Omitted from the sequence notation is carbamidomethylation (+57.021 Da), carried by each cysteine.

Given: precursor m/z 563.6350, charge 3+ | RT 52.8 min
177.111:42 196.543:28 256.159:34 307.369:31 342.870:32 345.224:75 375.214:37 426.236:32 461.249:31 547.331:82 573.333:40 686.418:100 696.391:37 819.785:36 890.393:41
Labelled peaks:
345.224,y3
573.333,y5
686.418,y6
890.393,b8
Ranked matches:
1. MDKGETDLILIDLGR: 90%
Chemical formula: C72H125N19O25S | Monoisotopic mass: 1687.8815 Da | Intensity explained: 38% | Bonds covered: 4 of 14 | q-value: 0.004 | Neutral mass: 1687.883 Da

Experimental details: Proteins were cut into peptides with trypsin. Which instrument and fragmentation? Orbitrap Fusion Lumos and HCD.